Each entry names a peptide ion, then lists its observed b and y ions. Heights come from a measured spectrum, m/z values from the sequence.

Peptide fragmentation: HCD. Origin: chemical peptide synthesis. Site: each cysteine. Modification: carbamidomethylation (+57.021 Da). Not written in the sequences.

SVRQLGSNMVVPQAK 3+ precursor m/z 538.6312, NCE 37
[147.113, 7%] "y1"; [187.108, 3%] "b2"; [218.150, 10%] "y2"; [222.134, 2%] "y4++"; [343.209, 5%] "b3"; [346.208, 5%] "y3"; [421.728, 4%] "b8++"; [443.261, 100%] "y4"; [471.267, 8%] "b4"; [487.248, 6%] "b9++"
[542.330, 39%] "y5"; [584.352, 8%] "b5"; [641.398, 24%] "y6"; [728.405, 9%] "b7"; [772.439, 5%] "y7"; [842.448, 42%] "b8"; [973.488, 13%] "b9"; [1072.557, 1%] "b10"

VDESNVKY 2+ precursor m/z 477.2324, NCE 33
[182.081, 25%] "y1"; [215.103, 72%] "b2"; [310.176, 100%] "y2"; [344.145, 8%] "b3"; [409.245, 18%] "y3"; [523.287, 9%] "y4"; [545.220, 53%] "b5"; [610.320, 35%] "y5"; [644.289, 4%] "b6"; [739.362, 48%] "y6"
[772.384, 1%] "b7"; [854.389, 99%] "y7"

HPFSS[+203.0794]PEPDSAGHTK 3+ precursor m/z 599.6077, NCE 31
[147.113, 1%] "y1"; [235.119, 100%] "b2"; [248.160, 6%] "y2"; [382.187, 5%] "b3"; [385.219, 5%] "y3"; [406.698, 18%] "y8++"; [442.241, 8%] "y4"; [469.219, 3%] "b4"; [513.278, 4%] "y5"; [519.746, 4%] "y10++"
[600.310, 32%] "y6"; [664.802, 9%] "y11++"; [812.390, 42%] "y8"; [941.432, 3%] "y9"; [1038.485, 21%] "y10"

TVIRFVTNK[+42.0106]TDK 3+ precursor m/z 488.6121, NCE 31
[147.113, 7%] "y1"; [201.123, 9%] "b2"; [235.658, 1%] "b4++"; [262.140, 5%] "y2"; [363.187, 6%] "y3"; [470.309, 3%] "b4"; [533.293, 4%] "y4"; [575.814, 6%] "y9++"; [617.377, 7%] "b5"; [632.356, 100%] "y10++"
[647.336, 7%] "y5"; [681.891, 21%] "y11++"; [716.445, 3%] "b6"; [748.384, 9%] "y6"; [994.520, 2%] "y8"

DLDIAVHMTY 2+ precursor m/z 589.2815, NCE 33
[182.081, 62%] "y1"; [229.118, 95%] "b2"; [283.129, 11%] "y2"; [344.145, 100%] "b3"; [414.169, 4%] "y3"; [457.229, 9%] "b4"; [528.266, 7%] "b5"; [551.228, 66%] "y4"; [627.335, 4%] "b6"; [650.297, 22%] "y5"
[721.334, 47%] "y6"; [764.394, 10%] "b7"; [834.418, 26%] "y7"; [895.434, 8%] "b8"; [949.445, 51%] "y8"; [996.482, 9%] "b9"

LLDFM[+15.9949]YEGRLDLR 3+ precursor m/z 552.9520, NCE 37
[175.119, 15%] "y1"; [227.175, 7%] "b2"; [288.203, 100%] "y2"; [342.202, 3%] "b3"; [365.222, 5%] "y6++"; [403.230, 1%] "y3"; [511.275, 3%] "y8++"; [516.314, 1%] "y4"; [584.793, 2%] "y9++"; [658.327, 5%] "y10++"
[715.840, 9%] "y11++"; [772.382, 3%] "y12++"

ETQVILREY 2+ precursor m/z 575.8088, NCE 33
[182.081, 13%] "y1"; [231.098, 3%] "b2"; [347.200, 2%] "y5++"; [359.156, 10%] "b3"; [458.225, 5%] "b4"; [467.225, 29%] "y3"; [580.309, 69%] "y4"; [693.393, 100%] "y5"; [792.461, 60%] "y6"; [840.494, 2%] "b7"
[920.520, 25%] "y7"; [969.536, 1%] "b8"; [1021.568, 1%] "y8"

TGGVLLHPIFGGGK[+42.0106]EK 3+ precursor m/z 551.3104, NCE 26
[147.113, 3%] "y1"; [159.076, 26%] "b2"; [216.098, 22%] "b3"; [315.166, 15%] "b4"; [339.700, 3%] "b7++"; [487.769, 19%] "y9++"; [556.298, 24%] "y10++"; [612.840, 14%] "y11++"; [617.325, 11%] "y6"; [669.382, 78%] "y12++"
[678.393, 4%] "b7"; [718.917, 18%] "y13++"; [747.427, 91%] "y14++"; [764.394, 12%] "y7"; [775.938, 100%] "y15++"; [877.478, 4%] "y8"; [974.531, 61%] "y9"; [1111.589, 5%] "y10"